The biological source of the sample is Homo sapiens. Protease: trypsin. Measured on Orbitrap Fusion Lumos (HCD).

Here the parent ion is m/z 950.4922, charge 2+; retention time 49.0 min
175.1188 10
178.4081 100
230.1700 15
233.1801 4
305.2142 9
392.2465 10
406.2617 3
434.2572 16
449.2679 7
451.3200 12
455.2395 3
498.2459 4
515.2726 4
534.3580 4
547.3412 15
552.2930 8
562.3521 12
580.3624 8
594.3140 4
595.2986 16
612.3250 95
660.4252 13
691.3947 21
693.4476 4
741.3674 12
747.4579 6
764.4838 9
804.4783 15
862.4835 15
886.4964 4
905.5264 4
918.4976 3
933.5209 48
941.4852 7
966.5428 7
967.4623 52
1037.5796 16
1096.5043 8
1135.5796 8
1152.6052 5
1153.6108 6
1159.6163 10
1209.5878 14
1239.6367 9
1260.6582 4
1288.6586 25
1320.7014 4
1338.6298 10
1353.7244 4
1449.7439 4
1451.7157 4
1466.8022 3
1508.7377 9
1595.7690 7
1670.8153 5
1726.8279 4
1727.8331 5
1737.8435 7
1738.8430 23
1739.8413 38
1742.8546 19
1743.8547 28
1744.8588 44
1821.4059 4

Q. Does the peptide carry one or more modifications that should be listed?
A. Reportable modification: yes; a TMTpro tag on the N-terminus.

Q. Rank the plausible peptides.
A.
1) [TMTpro]-SGLELEPEEPPGWR (0.99)

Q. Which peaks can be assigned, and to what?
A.
612.3250  y5
967.4623  y8
933.5209  b6
1288.6586  b9
691.3947  b4
595.2986  y5-NH3
804.4783  b5
1209.5878  y10
562.3521  b3
741.3674  y6
175.1188  y1
392.2465  b1
1159.6163  b8
1338.6298  y11
305.2142  whole tag
1508.7377  y13
1096.5043  y9
941.4852  prec-H2O++
449.2679  b2
905.5264  a6
498.2459  y4-NH3
534.3580  a3
1260.6582  a9
1451.7157  y12
515.2726  y4

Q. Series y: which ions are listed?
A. y1, y4, y5, y6, y8, y9, y10, y11, y12 and y13.

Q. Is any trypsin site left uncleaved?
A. Missed sites: 0.